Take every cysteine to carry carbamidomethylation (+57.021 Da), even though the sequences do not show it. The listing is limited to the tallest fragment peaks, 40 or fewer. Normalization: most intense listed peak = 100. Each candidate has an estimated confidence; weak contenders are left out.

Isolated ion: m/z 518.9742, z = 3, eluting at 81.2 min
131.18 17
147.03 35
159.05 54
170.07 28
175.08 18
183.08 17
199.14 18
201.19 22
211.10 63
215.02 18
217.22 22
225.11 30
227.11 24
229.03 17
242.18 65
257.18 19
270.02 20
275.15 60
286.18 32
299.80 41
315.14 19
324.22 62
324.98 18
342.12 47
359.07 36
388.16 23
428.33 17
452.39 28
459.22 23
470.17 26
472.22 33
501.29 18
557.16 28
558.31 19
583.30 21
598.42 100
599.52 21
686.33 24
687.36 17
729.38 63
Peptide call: LQWGDILMPLLKK
Match probability: 0.99
Mods: none
Theoretical neutral mass: 1553.9004 Da
Precursor mass error: +0.3 ppm
Bonds covered: 7 of 12
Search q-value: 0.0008
Organism: Homo sapiens
Order not shown by the fragments: L1-Q2, W3-L7
Ions assigned: 147.03 [y1], 159.05 [immonium W], 225.11 [b2-NH3], 242.18 [b2], 257.18 [y2-H2O], 275.15 [y2], 299.80 [y5++], 388.16 [y3], 501.29 [y4], 598.42 [y5], 599.52 [y5 iso1], 729.38 [y6]

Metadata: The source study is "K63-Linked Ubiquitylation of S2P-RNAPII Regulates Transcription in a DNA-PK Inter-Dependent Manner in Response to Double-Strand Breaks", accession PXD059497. The biological source of the sample is Homo sapiens. Sample details: strain: U2OS; material: cell lysate immunoprecipitate; treatment: neocarzinostatin; time: 30 min; antibody: S2P-RNAPII; extract: immunoprecipitation, on-bead digestion. Enzyme: trypsin. The fragmentation method was HCD, and the measurements were made on Orbitrap Fusion Lumos. Expect fragment mass errors of up to 0.5 m/z.